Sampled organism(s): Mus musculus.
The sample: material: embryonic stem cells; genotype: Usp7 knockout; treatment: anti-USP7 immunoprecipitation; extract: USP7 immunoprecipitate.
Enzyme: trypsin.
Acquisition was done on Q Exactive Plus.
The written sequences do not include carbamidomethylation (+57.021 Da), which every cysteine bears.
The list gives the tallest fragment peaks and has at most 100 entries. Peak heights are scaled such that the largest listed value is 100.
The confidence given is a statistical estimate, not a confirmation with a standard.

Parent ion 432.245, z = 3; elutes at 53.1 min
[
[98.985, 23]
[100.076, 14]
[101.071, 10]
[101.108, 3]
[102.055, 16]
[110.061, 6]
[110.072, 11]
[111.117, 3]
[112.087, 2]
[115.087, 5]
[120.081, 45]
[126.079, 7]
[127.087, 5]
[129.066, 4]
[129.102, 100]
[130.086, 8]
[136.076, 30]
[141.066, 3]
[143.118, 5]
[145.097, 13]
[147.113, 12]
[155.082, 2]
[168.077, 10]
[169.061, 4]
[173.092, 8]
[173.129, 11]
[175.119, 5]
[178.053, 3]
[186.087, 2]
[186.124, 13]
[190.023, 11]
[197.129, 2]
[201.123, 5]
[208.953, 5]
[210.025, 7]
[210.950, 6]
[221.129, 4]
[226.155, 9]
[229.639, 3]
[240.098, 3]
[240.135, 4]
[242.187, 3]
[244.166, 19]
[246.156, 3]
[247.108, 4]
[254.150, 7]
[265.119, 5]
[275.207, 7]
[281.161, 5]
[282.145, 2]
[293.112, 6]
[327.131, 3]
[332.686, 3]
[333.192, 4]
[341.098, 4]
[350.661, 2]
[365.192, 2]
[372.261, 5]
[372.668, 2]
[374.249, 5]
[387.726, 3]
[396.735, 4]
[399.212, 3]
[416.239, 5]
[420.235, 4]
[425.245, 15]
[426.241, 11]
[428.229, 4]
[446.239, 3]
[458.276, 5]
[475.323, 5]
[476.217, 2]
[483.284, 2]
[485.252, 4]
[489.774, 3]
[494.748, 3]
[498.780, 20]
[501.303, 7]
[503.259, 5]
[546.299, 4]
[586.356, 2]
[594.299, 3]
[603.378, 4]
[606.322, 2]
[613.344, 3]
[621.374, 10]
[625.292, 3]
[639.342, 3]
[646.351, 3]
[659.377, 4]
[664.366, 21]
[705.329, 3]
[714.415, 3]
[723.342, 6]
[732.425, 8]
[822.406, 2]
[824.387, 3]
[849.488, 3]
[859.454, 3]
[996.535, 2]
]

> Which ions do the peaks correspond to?
- 147.113: y1 +K
- 244.166: y2 +P
- 372.261: y3 +K
- 501.303: y4 +E
- 664.366: y5 +Y
- 332.686: y5²⁺
- 396.735: y6²⁺ +K
- 849.488: y7 +G
- 425.245: y7²⁺
- 498.780: y8²⁺ +F
- 186.087: b2 +QG
- 446.239: b4 +IF
- 503.259: b5 +G
- 129.102: y1-H2O
- 130.086: y1-NH3
- 226.155: y2-H2O
- 646.351: y5-H2O
- 387.726: y6-H2O²⁺
- 416.239: y7-H2O²⁺
- 489.774: y8-H2O²⁺
- 168.077: b2-H2O
- 169.061: b2-NH3
- 281.161: b3-H2O
- 282.145: b3-NH3
- 428.229: b4-H2O
- 485.252: b5-H2O
- 613.344: b6-H2O
- 101.071: a1
- 426.241: p-H2O³⁺
- 333.192: int(FGK)
- 101.108: Imm-K
- 102.055: Imm-E
- 120.081: Imm-F
- 136.076: Imm-Y

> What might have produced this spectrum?
QGIFGKYEKPK
Estimated probability: 99%

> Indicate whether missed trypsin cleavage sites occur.
1: after K6.

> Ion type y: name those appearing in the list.
y1, y2, y3, y4, y5, y6, y7 and y8.

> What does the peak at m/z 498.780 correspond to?
What appears at m/z 498.780 is y8²⁺, namely the last 8 residues (FGKYEKPK), charge 2+.